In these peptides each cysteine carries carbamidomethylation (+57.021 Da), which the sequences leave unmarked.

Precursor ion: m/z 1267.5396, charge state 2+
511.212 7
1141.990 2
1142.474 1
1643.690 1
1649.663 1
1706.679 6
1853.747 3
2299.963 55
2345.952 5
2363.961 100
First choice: GLPPSNDFGPGGGGGGM(ox)GGGGGSGGSGGGSGR
P(correct): 60%
Other possibilities: n/a
Measured neutral mass: 2533.065 Da
Annotation: 2363.961 y30, 2299.963 y30-CH4SO, 511.212 int(PPSND), 1706.679 y24, 2345.952 y30-H2O, 1853.747 y25, 1649.663 y23

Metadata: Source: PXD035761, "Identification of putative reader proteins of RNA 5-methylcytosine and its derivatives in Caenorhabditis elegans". Sample from Caenorhabditis elegans. Sample conditions: material: whole worm lysate, RNA bait pulldown; time: gravid adult; medium: NGM plates with E. coli HB101. The proteins were cleaved with trypsin. MS instrument: Q Exactive. Where isotope peaks gave a fragment's charge, it was converted to its singly charged m/z.